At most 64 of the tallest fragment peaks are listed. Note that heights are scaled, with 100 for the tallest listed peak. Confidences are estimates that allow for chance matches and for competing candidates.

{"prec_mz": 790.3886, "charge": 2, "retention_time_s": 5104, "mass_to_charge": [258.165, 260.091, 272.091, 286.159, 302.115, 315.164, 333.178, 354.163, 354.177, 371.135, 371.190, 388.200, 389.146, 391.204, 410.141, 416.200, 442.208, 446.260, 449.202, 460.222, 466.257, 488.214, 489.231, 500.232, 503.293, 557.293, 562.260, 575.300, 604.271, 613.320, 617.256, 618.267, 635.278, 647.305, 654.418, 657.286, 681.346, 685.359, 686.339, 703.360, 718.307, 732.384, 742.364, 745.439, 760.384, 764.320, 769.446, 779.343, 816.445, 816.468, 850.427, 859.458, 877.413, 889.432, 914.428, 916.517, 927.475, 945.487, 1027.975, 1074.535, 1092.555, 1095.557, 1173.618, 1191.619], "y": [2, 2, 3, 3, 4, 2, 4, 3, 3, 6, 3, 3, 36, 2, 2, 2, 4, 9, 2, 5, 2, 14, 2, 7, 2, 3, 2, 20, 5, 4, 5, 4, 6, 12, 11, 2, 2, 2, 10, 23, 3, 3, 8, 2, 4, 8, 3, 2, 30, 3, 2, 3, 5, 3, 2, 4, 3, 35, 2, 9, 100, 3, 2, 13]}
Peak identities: 333.178 y3 +EGK | 446.260 y4 +L | 575.300 y5 +E | 703.360 y6 +Q | 816.445 y7 +L | 945.487 y8 +E | 1092.555 y9 +F | 1191.619 y10 +V | 389.146 b3 +SDW | 488.214 b4 +V | 635.278 b5 +F | 764.320 b6 +E | 877.413 b7 +L | 315.164 y3-H2O | 557.293 y5-H2O | 685.359 y6-H2O | 686.339 y6-NH3 | 927.475 y8-H2O | 1074.535 y9-H2O | 1173.618 y10-H2O | 371.135 b3-H2O | 460.222 a4 | 302.115 internal DW | 371.190 internal ELQ | 500.232 internal ELQE
Peptide call: SDWVFELQELEGK [almost certain]
Elemental formula: C72H106N16O24 | Calculated mass: 1578.7566 Da | Precursor error: +3.8 ppm | Explained intensity: 73% | Cleavages seen: 8 of 12 | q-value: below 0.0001 | Protein match: trypsin (habp2, A0A8D0D7H9) | Position in protein: 93-105 | Neutral mass: 1578.763 Da | Order taken from the database: S1-W3, E11-K13

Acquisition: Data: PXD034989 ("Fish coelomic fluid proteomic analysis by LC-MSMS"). The sample was digested using trypsin. Recorded on timsTOF Pro.